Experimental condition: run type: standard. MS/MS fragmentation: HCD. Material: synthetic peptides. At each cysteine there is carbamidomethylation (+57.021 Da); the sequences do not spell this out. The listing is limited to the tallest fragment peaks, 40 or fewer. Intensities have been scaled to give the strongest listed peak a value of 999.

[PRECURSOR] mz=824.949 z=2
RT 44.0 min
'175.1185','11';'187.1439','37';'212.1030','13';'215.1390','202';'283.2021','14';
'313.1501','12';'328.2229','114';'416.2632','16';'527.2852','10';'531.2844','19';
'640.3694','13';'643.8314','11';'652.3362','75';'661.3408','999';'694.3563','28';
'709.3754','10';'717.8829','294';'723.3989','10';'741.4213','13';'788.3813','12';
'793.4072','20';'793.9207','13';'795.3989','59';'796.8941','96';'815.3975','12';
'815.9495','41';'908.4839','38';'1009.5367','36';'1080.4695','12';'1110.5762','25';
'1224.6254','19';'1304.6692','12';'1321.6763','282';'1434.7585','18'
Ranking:
#1 TLLPNTTLTYDIQR (confidence 0.99)
Modified residues: none; Formula: C73H121N19O24; Explained intensity: 92%; Backbone bonds with an ion: 11 of 13; Precursor neutral mass: 1647.883 Da
What each peak is: y11(2+) = 661.3408 | y12(2+) = 717.8829 | y11 = 1321.6763 | b2 = 215.1390 | b3 = 328.2229 | y11-H2O(2+) = 652.3362 | y6 = 795.3989 | precursor-H2O(2+) = 815.9495 | y7 = 908.4839 | a2 = 187.1439 | y8 = 1009.5367 | y5 = 694.3563 | y9 = 1110.5762 | y10 = 1224.6254 | y4 = 531.2844 | y12 = 1434.7585 | y3 = 416.2632 | int(PN) = 212.1030 | b6 = 640.3694 | b7 = 741.4213 | int(PNT) = 313.1501 | y1 = 175.1185 | y12-NH3(2+) = 709.3754 | int(PNTTL) = 527.2852 | b7-H2O = 723.3989